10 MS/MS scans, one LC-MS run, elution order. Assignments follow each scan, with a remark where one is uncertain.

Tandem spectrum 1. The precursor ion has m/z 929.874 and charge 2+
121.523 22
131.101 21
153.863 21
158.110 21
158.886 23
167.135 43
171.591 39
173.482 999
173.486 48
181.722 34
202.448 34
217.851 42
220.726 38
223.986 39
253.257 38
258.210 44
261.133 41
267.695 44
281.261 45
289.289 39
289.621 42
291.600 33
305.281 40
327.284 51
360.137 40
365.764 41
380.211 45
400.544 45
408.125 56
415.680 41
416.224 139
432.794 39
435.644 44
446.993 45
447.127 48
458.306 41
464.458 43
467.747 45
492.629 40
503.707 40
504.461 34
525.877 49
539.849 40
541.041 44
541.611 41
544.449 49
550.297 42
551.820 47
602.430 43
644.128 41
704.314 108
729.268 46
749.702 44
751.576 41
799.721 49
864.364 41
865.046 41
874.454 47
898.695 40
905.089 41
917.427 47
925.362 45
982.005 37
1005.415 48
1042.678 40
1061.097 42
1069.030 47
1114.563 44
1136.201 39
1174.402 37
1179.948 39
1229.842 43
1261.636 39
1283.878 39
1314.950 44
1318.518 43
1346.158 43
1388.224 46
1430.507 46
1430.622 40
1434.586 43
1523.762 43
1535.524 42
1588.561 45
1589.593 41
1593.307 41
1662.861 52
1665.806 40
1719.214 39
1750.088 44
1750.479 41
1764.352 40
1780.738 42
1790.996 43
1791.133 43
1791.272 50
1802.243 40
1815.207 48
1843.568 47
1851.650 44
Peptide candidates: {"M[Oxidation]MEQC[Carbamidomethyl]VM[Oxidation]NVC[Carbamidomethyl]QPGSR": "50%", "MM[Oxidation]EQC[Carbamidomethyl]VM[Oxidation]NVC[Carbamidomethyl]QPGSR": "40%"}
Positional isomers that this scan does not fully resolve.
Protein's organism: Chlamydomonas reinhardtii
Explained peaks under the best match:
408.125  b3
416.224  y4
704.314  y6
917.427  y8
1434.586  y12-NH3

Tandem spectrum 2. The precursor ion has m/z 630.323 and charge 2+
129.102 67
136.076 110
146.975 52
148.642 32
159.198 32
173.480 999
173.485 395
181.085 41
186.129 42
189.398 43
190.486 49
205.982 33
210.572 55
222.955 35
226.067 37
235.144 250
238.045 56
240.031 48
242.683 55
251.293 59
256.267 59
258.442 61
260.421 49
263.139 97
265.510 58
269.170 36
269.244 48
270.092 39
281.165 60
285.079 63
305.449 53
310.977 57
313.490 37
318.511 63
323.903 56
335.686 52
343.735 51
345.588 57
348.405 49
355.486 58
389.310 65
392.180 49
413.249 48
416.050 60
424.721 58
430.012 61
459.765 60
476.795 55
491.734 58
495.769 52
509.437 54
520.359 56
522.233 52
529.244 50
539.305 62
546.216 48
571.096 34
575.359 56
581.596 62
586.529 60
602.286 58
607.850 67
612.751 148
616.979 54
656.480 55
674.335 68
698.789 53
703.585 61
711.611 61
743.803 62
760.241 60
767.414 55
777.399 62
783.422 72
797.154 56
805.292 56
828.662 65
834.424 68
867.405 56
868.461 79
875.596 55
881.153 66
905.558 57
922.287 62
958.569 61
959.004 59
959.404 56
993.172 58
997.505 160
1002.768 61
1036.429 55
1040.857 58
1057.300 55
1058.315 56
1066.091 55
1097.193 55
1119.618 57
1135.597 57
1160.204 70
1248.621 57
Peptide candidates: {"YVETEVLNHR": "90%"}
Modified residues: none
Bond coverage: 5 of 9
Protein's organism: Chlamydomonas reinhardtii
Explained peaks:
136.076  Y immonium
235.144  a2
263.139  b2
392.180  b3
539.305  y4
767.414  y6
834.424  b7
868.461  y7
997.505  y8

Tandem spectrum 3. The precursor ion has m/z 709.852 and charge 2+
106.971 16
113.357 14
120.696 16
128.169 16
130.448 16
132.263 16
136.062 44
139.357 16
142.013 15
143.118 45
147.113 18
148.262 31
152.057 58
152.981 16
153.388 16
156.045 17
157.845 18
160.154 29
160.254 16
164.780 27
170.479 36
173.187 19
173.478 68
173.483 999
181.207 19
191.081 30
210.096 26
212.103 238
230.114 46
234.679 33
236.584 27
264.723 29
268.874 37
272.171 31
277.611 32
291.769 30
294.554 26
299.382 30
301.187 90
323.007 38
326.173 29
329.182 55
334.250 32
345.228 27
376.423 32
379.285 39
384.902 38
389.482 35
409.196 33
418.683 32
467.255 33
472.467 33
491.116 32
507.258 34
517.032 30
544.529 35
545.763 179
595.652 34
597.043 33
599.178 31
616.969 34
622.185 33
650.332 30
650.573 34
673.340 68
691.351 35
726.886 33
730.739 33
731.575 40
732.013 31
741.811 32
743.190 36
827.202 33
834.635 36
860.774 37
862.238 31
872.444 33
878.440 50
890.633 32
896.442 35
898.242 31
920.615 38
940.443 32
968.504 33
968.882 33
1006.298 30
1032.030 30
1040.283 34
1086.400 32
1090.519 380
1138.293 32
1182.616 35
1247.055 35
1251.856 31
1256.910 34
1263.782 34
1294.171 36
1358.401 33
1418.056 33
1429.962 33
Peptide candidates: {"ASAVPDGSQVTC[Carbamidomethyl]VK": "90%"}
Modified residues: carbamidomethylation on C12
Bond coverage: 5 of 13
Protein's organism: Chlamydomonas reinhardtii
Explained peaks:
147.113  y1
212.103  b3-H2O
230.114  b3
301.187  a4
329.182  b4
507.258  y4
545.763  y10^2+
878.440  y8
1090.519  y10

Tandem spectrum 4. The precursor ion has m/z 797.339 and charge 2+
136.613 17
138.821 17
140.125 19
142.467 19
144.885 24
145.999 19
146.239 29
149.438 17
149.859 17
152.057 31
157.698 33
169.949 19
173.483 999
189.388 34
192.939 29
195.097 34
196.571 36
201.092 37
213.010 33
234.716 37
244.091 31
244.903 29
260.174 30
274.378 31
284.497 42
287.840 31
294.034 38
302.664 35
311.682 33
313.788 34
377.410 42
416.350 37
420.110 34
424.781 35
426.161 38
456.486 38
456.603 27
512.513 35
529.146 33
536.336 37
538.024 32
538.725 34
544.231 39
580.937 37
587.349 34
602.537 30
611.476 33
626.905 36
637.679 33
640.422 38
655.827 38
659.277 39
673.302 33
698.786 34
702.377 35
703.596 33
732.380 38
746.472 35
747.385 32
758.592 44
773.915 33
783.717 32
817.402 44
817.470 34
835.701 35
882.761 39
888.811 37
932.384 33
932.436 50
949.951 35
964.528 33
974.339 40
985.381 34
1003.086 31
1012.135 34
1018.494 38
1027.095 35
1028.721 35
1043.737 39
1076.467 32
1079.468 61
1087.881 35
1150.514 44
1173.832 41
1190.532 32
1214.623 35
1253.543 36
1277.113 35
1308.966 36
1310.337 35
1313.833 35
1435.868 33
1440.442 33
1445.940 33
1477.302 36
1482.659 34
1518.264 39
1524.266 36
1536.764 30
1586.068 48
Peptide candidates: {"EAQDAM[Oxidation]DDDADILR": "90%"}
Modified residues: oxidation on M6
Bond coverage: 6 of 13
Protein's organism: Chlamydomonas reinhardtii
Explained peaks:
426.161  b4-H2O
587.349  y5
702.377  y6
817.402  y7
932.436  y8
1079.468  y9
1150.514  y10

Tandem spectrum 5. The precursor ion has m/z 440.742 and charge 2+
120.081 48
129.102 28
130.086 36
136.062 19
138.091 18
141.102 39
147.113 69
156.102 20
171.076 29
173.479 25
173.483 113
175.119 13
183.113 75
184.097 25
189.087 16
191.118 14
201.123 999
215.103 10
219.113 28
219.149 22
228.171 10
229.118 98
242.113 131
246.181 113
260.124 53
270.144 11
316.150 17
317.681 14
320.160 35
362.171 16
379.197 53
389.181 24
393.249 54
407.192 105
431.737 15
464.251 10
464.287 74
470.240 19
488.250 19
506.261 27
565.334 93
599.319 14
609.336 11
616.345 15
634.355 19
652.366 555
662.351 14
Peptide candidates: {"DLSTAFVK": "99%"}
Modified residues: none
Bond coverage: 6 of 7
Protein's organism: Chlamydomonas reinhardtii
Explained peaks:
120.081  F immonium
129.102  y1-H2O
130.086  y1-NH3
147.113  y1
171.076  internal ST-H2O
189.087  internal ST
191.118  internal AF-CO
201.123  a2
219.113  internal AF
228.171  y2-H2O
229.118  b2
242.113  internal STA-H2O
246.181  y2
260.124  internal STA
316.150  b3
317.681  y6-H2O^2+
320.160  internal TAF
393.249  y3
407.192  internal STAF
431.737  precursor-H2O^2+
464.287  y4
565.334  y5
634.355  y6-H2O
652.366  y6

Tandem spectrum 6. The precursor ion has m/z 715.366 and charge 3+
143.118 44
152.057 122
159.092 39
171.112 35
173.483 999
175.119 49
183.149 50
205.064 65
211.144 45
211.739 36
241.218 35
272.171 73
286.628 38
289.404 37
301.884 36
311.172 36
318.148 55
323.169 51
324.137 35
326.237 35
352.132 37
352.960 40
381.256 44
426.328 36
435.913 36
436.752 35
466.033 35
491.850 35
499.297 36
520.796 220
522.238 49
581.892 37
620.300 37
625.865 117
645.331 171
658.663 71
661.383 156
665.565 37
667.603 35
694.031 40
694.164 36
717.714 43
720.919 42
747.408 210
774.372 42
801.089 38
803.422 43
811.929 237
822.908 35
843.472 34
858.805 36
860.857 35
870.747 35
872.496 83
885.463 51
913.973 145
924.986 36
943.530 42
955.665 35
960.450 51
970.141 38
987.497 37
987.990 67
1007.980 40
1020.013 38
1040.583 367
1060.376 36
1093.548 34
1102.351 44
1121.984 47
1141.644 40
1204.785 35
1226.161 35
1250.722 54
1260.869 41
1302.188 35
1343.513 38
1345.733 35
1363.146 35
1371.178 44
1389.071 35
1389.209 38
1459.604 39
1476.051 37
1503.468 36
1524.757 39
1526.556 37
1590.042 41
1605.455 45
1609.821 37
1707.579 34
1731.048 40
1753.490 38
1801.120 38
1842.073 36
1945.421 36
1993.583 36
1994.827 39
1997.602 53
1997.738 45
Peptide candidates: {"GLM[Oxidation]GFEGDAPLPASAVNTKPR": "99%"}
Modified residues: oxidation on M3
Bond coverage: 12 of 20
Explained peaks:
143.118  a2
171.112  b2
175.119  y1
272.171  y2
311.172  b4-CH4SO
318.148  b3
352.132  internal M[Oxidation]GF
436.752  y8^2+
520.796  y10^2+
522.238  b5
625.865  y12^2+
658.663  y19^3+
661.383  y13^2+
694.031  precursor-CH4SO^3+
747.408  y15^2+
803.422  y16-NH3^2+
811.929  y16^2+
872.496  y8
885.463  y17^2+
913.973  y18^2+
943.530  y9
987.497  y19^2+
987.990  y19^2+ isotope
1040.583  y10
1250.722  y12

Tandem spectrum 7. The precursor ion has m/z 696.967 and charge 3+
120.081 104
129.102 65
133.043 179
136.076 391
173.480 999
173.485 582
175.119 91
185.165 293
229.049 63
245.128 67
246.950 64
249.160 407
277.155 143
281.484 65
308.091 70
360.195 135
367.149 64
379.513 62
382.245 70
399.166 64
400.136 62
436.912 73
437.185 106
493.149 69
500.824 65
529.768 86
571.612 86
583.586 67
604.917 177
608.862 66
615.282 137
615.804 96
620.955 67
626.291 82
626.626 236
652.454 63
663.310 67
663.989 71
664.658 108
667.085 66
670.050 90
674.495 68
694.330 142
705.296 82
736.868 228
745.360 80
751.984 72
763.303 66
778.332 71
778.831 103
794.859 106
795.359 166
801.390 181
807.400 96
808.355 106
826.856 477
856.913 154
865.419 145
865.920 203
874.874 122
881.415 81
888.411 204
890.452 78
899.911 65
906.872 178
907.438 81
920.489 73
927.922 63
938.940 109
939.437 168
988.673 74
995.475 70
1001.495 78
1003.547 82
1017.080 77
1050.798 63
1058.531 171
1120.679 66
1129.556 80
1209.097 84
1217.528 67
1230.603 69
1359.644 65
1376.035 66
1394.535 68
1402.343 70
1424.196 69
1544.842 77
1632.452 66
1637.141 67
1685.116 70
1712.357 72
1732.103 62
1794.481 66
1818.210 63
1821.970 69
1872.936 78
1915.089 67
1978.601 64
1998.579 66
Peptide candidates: {"LYC[Carbamidomethyl]PFNAYDHNWM[Oxidation]WR": "90%"}
Modified residues: carbamidomethylation on C3 and oxidation on M13
Bond coverage: 5 of 14
Protein's organism: Chlamydomonas reinhardtii
Explained peaks:
120.081  F immonium
133.043  C(cam) immonium
136.076  Y immonium
175.119  y1
249.160  a2
277.155  b2
437.185  b3
604.917  y13^3+
778.332  y11^2+
778.831  y11^2+ isotope
794.859  y12-CH4SO^2+
795.359  y12-CH4SO^2+ isotope
808.355  y5
826.856  y12^2+
874.874  y13-CH4SO^2+
881.415  y6-CH4SO
906.872  y13^2+
Probably co-isolated: VLM[Oxidation]QELETQLGHGWFER/3 at m/z 697.01, with b3 360.195, y5 694.330, y7 888.411, y8 1001.495, y9 1129.556, y10 1230.603, y11 1359.644

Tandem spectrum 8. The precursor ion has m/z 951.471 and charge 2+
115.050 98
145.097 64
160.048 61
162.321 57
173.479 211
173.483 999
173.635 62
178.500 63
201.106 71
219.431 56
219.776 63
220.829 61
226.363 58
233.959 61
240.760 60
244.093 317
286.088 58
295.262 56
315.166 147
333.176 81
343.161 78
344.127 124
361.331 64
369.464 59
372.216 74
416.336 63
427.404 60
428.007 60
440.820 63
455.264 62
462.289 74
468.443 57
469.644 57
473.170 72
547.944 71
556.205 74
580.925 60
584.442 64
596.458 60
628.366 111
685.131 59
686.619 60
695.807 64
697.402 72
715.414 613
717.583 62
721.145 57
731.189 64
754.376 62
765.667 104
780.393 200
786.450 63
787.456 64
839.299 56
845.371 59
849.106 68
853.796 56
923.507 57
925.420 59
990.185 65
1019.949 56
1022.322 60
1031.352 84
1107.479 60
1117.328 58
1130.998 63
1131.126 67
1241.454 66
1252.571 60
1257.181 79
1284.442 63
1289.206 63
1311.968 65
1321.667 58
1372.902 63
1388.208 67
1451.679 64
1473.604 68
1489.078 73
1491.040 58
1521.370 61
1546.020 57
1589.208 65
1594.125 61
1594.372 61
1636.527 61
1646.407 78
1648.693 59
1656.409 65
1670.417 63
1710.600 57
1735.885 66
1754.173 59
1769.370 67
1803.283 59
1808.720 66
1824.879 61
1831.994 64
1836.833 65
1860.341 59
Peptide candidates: {"GGEVPMDETSLAPPFLNK": "90%"}
Modified residues: none
Bond coverage: 5 of 17
Protein's organism: Chlamydomonas reinhardtii
Explained peaks:
115.050  b2
244.093  b3
315.166  a4
343.161  b4
715.414  y6
780.393  y14^2+
786.450  y7
787.456  y7 isotope

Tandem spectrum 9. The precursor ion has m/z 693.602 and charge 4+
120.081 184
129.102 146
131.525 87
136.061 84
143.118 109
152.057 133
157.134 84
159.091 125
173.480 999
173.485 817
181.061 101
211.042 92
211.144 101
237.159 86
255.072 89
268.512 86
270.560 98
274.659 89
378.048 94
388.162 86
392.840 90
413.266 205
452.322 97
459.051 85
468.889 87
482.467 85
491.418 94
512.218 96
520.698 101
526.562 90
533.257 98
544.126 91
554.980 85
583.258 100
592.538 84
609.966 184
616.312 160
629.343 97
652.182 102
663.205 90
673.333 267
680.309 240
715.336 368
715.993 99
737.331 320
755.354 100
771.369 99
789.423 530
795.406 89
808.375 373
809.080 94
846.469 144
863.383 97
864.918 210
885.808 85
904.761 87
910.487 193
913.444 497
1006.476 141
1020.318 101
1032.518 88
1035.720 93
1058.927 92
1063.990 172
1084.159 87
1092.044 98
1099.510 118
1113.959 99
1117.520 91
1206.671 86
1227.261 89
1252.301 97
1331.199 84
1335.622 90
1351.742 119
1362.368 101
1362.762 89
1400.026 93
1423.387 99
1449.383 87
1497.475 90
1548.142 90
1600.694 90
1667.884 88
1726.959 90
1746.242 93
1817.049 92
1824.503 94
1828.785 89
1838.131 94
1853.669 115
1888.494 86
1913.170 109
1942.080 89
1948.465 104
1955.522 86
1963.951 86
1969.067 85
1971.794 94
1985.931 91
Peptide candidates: {"GLKDDPELKPILEELESQGPAAM[Oxidation]M[Oxidation]K": "90%"}
Modified residues: oxidation on M23 and oxidation on M24
Bond coverage: 8 of 24
Protein's organism: Chlamydomonas reinhardtii
Explained peaks:
129.102  y1-H2O
143.118  a2
512.218  y4
583.258  y5
616.312  y6-CH4SO
673.333  y7-CH4SO
680.309  y6
737.331  y7
755.354  b7
789.423  b14^2+
910.487  b16^2+
1206.671  b11

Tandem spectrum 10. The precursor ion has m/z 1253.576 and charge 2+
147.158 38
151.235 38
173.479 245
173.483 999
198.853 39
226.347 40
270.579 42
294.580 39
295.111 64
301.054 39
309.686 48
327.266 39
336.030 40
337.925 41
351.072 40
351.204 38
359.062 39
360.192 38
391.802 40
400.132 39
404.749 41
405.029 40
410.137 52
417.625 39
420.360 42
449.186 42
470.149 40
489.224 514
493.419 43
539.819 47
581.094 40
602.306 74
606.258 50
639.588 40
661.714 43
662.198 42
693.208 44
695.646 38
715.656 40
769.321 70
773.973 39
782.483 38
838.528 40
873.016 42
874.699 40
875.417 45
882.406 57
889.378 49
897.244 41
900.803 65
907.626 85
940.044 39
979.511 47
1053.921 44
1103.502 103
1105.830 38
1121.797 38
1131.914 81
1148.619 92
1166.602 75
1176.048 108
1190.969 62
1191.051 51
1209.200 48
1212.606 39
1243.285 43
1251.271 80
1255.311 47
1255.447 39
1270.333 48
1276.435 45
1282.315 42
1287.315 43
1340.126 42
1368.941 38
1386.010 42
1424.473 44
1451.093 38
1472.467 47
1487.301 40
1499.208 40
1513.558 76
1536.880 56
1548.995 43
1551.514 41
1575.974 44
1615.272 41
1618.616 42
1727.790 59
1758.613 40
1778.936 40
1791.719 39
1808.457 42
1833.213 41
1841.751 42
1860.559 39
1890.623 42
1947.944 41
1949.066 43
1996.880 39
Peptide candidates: {"M[Oxidation]FDPVYLFDEGSTISWIPC[Carbamidomethyl]GR": "90%"}
Modified residues: oxidation on M1 and carbamidomethylation on C19
Bond coverage: 8 of 20
Protein's organism: Chlamydomonas reinhardtii
Explained peaks:
295.111  b2
410.137  b3
489.224  y4
602.306  y5
606.258  b5
769.321  b6
875.417  y7
882.406  b7

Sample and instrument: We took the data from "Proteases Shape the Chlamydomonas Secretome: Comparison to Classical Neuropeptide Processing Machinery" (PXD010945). Species of origin: Chlamydomonas reinhardtii. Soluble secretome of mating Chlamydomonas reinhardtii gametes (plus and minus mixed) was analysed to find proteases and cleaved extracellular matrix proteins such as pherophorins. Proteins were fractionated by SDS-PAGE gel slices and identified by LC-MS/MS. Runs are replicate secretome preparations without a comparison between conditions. Sample details: material: soluble secretome of mating gametes; extract: SDS-PAGE gel slice, tryptic digest. The proteins underwent trypsin digestion. How were the spectra acquired? On Orbitrap Fusion, using HCD.